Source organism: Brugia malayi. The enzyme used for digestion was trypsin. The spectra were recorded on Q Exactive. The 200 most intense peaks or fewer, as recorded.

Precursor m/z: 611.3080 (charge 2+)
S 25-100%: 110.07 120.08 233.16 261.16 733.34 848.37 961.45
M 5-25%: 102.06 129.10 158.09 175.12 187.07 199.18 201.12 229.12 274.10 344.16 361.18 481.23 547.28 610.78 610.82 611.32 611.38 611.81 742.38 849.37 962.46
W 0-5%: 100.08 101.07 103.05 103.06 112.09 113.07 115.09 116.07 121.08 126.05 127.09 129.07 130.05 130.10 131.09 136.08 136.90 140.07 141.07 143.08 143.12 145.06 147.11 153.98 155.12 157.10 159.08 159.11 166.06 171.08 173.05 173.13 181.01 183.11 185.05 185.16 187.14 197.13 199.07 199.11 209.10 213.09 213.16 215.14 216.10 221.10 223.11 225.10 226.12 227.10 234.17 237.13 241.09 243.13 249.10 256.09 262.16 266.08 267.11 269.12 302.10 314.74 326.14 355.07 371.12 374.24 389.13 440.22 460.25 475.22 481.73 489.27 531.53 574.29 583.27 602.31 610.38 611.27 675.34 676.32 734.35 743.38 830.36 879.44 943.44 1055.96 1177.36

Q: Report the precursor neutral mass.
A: 1220.601 Da, which is the difference m/z − 1.00728 multiplied by 2.

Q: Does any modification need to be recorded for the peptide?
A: No, nothing to report.

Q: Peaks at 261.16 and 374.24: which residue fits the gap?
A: For a gap of 113.08, the match is leucine or isoleucine (L/I), with residue mass 113.08.

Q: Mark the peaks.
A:
y1: 175.12
y3: 361.18
y4: 460.25
y5: 547.28
y6: 676.32
y7: 733.34
y8: 848.37
y9: 961.45
y9^2+: 481.23
b2: 261.16
b3: 374.24
b4: 489.27
b6: 675.34
y1-NH3: 158.09
y3-NH3: 344.16
y8-H2O: 830.36
y9-H2O: 943.44
a2: 233.16
VG-CO internal: 129.10
DG-CO internal: 145.06
VG internal: 157.10
GE-CO internal: 159.08
DG internal: 173.05
GE internal: 187.07
ID-CO internal: 201.12
ID internal: 229.12
GES-H2O internal: 256.09
GES internal: 274.10
DGE internal: 302.10
DGES internal: 389.13
immonium E: 102.06
immonium R-NH3: 112.09
immonium F: 120.08
immonium E iso1: 103.06
immonium F iso1: 121.08
a2 iso1: 234.17
b2 iso1: 262.16
y9^2+ iso1: 481.73
y7 iso1: 734.35
y8 iso1: 849.37
y9 iso1: 962.46

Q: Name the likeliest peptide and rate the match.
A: FLIDGESVGER (prob. 0.99)

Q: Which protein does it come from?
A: Major antigen, putative (Bma-lfi-1.1, A0A4E9FCT2), residues 1334 to 1344; number of other genes with the same peptide: 1.

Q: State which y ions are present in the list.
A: y1, y3, y4, y5, y6, y7, y8 and y9.

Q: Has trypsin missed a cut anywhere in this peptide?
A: None.

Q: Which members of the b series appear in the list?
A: b2, b3, b4 and b6.